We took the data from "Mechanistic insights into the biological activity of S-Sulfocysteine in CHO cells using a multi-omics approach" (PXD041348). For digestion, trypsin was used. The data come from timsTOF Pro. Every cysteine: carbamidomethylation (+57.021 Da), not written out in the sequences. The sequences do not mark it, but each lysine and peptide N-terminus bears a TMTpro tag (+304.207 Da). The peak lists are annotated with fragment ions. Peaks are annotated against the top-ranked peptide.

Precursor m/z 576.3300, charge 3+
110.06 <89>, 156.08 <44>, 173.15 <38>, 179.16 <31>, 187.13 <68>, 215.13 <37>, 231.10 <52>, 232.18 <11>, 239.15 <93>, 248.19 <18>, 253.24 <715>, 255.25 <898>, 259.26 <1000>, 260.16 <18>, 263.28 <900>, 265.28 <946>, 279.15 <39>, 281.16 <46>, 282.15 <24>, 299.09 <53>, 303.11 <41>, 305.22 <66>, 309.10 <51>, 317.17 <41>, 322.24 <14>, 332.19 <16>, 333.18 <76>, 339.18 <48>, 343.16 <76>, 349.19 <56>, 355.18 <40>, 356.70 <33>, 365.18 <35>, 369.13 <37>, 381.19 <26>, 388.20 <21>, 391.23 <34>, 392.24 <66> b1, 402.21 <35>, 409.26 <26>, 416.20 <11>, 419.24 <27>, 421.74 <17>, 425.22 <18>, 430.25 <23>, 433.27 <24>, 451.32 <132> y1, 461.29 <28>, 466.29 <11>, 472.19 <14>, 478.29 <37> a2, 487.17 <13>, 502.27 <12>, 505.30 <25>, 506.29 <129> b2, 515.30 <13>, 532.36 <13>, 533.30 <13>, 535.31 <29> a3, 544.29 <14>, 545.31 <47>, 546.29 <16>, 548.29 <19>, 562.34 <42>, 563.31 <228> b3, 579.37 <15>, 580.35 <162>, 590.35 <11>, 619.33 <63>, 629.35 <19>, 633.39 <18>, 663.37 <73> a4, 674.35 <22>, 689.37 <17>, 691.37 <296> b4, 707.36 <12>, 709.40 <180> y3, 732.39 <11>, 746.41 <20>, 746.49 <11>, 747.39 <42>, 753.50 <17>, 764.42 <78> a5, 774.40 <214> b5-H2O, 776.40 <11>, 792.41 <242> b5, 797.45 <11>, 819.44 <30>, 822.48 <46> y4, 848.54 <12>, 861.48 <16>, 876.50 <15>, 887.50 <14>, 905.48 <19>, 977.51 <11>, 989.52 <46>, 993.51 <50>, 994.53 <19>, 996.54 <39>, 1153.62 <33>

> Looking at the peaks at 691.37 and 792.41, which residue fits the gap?
The residue mass of threonine (T) is 101.05, which matches the gap of 101.04.

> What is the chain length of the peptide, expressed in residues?
It has 10 residues.

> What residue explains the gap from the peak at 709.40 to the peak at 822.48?
Peak-to-peak difference 113.08; matches leucine or isoleucine (L/I), residue mass 113.08.

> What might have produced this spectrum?
SNGQTIIEEK
Estimated probability: 0.99
Close rivals: n/a

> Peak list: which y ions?
y1, y3 and y4.

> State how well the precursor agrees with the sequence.
Error -4.4 ppm vs. calculated m/z 576.3325.

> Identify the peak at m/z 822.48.
Assignment for m/z 822.48: y4, i.e. the last 4 residues (IEEK), charge 1+.